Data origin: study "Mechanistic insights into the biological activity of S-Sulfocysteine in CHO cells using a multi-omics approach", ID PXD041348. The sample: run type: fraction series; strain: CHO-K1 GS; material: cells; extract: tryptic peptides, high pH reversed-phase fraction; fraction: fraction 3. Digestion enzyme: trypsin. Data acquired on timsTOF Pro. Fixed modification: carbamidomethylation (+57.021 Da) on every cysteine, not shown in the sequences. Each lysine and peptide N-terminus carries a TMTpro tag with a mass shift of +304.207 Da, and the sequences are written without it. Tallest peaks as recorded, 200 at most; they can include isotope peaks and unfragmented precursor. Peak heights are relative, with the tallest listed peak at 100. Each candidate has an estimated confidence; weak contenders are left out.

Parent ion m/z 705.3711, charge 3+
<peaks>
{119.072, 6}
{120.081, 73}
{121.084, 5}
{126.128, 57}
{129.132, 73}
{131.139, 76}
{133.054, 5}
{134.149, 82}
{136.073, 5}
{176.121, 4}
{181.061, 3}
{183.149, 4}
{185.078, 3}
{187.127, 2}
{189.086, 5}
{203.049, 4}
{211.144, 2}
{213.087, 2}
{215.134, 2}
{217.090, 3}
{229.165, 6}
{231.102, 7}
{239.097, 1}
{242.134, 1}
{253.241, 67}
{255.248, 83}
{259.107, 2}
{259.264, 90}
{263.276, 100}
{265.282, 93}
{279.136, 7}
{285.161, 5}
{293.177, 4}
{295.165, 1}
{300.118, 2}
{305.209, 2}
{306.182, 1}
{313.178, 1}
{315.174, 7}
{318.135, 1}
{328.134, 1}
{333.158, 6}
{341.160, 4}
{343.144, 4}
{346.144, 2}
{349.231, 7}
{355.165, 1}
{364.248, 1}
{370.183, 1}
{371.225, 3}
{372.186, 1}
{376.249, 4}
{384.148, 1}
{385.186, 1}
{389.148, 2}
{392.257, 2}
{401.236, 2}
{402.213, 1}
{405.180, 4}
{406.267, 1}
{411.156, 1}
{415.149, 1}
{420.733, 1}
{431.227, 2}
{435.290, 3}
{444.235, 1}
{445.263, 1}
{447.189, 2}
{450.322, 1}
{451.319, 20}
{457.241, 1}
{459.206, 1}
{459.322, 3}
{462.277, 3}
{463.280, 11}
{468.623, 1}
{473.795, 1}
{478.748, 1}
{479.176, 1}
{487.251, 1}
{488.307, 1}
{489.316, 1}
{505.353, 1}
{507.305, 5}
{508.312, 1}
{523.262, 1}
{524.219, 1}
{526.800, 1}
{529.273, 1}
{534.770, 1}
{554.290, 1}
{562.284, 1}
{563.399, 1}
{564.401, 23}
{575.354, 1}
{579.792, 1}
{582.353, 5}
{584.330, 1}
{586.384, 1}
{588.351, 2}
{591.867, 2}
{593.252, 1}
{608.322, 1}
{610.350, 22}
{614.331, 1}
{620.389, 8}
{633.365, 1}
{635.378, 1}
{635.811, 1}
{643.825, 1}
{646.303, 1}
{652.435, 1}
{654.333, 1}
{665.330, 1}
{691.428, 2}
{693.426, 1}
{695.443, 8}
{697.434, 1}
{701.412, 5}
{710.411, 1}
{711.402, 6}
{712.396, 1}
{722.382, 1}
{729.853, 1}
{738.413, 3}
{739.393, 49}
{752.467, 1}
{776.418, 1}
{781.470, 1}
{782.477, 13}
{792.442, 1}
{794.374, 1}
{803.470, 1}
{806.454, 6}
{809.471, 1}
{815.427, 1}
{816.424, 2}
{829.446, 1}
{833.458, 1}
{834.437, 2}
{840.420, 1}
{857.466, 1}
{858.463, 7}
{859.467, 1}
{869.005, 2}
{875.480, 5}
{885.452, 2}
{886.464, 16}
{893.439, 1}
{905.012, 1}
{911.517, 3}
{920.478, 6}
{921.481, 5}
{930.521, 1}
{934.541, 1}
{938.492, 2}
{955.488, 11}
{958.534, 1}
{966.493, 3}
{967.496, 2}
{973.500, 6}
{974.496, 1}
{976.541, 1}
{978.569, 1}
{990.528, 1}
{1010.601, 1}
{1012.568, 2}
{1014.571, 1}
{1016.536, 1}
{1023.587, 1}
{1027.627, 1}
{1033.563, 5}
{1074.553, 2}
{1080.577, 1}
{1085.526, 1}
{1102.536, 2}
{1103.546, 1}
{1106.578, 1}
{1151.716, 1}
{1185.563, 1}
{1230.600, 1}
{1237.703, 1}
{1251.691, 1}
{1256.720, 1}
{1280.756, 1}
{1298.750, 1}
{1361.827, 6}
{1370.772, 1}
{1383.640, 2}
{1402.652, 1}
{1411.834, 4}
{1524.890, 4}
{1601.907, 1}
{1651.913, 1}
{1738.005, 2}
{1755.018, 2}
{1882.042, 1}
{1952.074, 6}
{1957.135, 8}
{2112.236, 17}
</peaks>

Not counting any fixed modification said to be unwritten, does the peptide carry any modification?
None.

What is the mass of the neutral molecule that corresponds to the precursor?
2113.091 Da. Working: subtract the proton mass 1.00728 from the m/z, then multiply by 3.

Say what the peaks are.
134.149	reporter
131.139	reporter
129.132	reporter
120.081	imm(F)
126.128	reporter
739.393	b4
564.401	y2
610.350	b3
451.319	y1
886.464	b5
782.477	y4
955.488	b6-H2O
463.280	b2
695.443	y3
858.463	a5
973.500	b6
711.402	a4
582.353	a3
121.084	imm(F) isotope
911.517	y5
435.290	a2
1102.536	b7
1012.568	y6
1185.563	b8-H2O
364.248	a1
859.467	a5 isotope
1103.546	b7 isotope
974.496	b6 isotope

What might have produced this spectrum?
SAFEFSETESMLK
Confidence in the match: 0.99
Probable second peptide in the scan: APLDLDKYVEIAR/3 at m/z 704.42, with b3 586.384, b4 701.412, b7 1361.827, b8 1524.890